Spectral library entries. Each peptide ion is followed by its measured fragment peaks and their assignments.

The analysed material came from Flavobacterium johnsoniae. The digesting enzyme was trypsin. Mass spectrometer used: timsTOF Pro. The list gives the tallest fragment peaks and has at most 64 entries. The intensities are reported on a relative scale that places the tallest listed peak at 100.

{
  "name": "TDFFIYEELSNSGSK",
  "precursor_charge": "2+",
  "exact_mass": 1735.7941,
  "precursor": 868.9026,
  "ions": [[291.163,3,"y3"],[344.191,3],[349.147,5],[364.151,28,"b3"],[365.114,3],[378.190,7],[378.202,10,"y4"],[408.230,7,"internal FFI"],[410.166,5],[477.213,3],[483.225,17,"a4"],[492.243,14,"y5"],[493.206,5,"b4-H2O"],[494.213,6],[511.218,53,"b4"],[512.278,3],[521.190,3],[526.205,4],[536.246,3],[552.256,4],[565.312,4],[571.250,4],[579.271,45,"y6"],[596.307,20,"a5"],[604.269,3],[606.295,3,"b5-H2O"],[622.231,5],[624.300,41,"b5"],[639.758,5],[689.297,3],[689.376,3],[692.347,8],[692.367,4,"y7"],[694.363,5],[695.326,4],[715.324,6],[759.373,5],[760.876,3,"y13++"],[781.898,3],[796.377,3],[802.318,4],[811.864,3],[821.393,29,"y8"],[859.405,3],[922.423,4],[933.426,4,"y9-NH3"],[950.443,21,"y9"],[951.429,7],[966.464,3],[990.479,3],[994.460,3],[1029.407,3],[1040.420,3],[1045.454,17,"b8"],[1076.523,3],[1096.477,4,"y10-NH3"],[1113.505,100,"y10"],[1209.580,4,"y11-NH3"],[1226.591,10,"y11"],[1227.601,12,"y11 M+1"],[1341.595,4,"b11-H2O"],[1513.623,3],[1719.796,13],[1736.793,12,"parent"]]
}
Reliability: 0.99